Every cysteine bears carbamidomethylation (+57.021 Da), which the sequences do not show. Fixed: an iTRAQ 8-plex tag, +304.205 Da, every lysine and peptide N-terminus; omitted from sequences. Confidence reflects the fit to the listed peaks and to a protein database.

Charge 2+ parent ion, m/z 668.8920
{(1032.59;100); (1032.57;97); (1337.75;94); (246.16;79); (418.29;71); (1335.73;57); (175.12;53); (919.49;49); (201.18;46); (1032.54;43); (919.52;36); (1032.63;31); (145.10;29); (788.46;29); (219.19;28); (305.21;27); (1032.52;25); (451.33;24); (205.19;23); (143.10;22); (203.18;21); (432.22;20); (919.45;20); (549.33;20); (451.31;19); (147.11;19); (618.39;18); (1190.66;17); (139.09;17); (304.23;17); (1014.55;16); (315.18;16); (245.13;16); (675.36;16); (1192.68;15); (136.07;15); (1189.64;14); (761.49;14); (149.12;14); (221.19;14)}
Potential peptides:
1) LMLVTNVSR, probability 0.99
Mods: only the fixed ones
Theoretical neutral mass: 1335.7851 Da
Error: -11.7 ppm
Share of listed intensity explained: 18%
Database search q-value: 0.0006
Protein: Retinoic acid induced 14 (RAI14, A0ABI7Y6W0)
Organism: Felis catus
Precursor neutral mass: 1335.769 Da
Order not shown by the fragments: L3-V4, T5-S8
Identified fragments:
y1 175.12
y2-NH3 245.13
b1 418.29
b2 549.33
b4 761.49
y7 788.46
y8 919.52

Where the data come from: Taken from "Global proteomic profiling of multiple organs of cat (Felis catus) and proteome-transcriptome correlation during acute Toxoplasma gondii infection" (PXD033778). Origin (species): Felis catus. Conditions of this sample: time: 7 days post-infection. The protease here was trypsin. Spectrometer: TripleTOF 5600.